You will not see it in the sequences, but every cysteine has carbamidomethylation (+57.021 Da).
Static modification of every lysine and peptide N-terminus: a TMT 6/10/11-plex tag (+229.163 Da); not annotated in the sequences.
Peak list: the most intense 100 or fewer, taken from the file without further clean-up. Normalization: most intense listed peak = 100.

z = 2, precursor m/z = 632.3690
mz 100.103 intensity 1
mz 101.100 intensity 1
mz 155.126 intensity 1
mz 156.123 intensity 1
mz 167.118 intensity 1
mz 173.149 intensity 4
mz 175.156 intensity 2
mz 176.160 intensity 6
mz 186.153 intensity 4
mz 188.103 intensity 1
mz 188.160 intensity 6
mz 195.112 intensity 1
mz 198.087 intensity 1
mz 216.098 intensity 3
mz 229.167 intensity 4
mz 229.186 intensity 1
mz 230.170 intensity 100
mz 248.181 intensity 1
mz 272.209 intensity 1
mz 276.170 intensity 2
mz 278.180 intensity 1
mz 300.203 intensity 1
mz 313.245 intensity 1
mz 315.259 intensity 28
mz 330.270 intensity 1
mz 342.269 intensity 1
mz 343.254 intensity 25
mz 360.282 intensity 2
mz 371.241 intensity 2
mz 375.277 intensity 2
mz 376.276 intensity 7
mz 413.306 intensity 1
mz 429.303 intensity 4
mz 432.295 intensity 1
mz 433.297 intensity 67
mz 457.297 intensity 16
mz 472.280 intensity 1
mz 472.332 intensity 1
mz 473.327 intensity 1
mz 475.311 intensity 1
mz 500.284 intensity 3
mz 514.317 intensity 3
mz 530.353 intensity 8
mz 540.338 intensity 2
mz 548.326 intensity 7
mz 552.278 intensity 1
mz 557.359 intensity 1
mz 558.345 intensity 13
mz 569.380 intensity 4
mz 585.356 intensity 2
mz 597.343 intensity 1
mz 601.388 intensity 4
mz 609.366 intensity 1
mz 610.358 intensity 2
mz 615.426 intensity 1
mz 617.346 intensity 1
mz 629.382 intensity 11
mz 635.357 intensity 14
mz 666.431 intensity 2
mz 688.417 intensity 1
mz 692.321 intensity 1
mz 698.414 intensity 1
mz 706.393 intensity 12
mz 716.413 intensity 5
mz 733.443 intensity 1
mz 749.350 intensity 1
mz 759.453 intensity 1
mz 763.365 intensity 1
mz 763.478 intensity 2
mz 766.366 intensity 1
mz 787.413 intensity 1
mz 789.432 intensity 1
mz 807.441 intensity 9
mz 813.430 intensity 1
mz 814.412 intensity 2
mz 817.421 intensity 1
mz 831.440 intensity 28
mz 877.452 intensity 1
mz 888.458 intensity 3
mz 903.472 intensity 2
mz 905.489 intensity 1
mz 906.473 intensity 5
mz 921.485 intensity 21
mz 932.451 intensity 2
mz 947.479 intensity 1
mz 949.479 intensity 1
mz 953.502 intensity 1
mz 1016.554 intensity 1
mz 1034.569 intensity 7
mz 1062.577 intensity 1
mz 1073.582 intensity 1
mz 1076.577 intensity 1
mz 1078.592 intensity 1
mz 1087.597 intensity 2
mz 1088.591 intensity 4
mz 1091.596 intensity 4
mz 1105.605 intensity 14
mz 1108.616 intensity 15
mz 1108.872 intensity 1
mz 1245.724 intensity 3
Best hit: INTASDGK
Confidence: 0.99
Lower-ranked matches: none found
Molecular formula: C48[13C]8H96N12[15N]2O18
Calculated monoisotopic mass: 1262.7236 Da
Cleavages seen: 7 of 7
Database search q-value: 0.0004
Source protein: Tyrosine-protein kinase ABL1 (ABL1, P00519)
Protein positions: 176-183
Measured neutral mass: 1262.723 Da
Order not fixed by the main ion series: none
Labelled peaks:
m/z 376.276: y1
m/z 433.297: y2
m/z 548.326: y3
m/z 635.357: y4
m/z 706.393: y5
m/z 807.441: y6
m/z 921.485: y7
m/z 343.254: b1
m/z 457.297: b2
m/z 558.345: b3
m/z 629.382: b4
m/z 716.413: b5
m/z 831.440: b6
m/z 888.458: b7
m/z 617.346: y4-H2O
m/z 789.432: y6-H2O
m/z 903.472: y7-H2O
m/z 540.338: b3-H2O
m/z 813.430: b6-H2O
m/z 814.412: b6-NH3
m/z 315.259: a1
m/z 429.303: a2
m/z 530.353: a3
m/z 601.388: a4
m/z 688.417: a5
m/z 188.103: int. NT-CO
m/z 198.087: int. NT-H2O
m/z 216.098: int. NT
m/z 230.170: whole tag

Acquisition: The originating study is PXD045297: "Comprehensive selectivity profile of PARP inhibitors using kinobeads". The sample under study is from Homo sapiens. Experimental condition: material: lysate mix of HEK293, K-562, HepG2 cells and placenta; method: kinobeads pull-down, TMT labelled. The digestion used trypsin.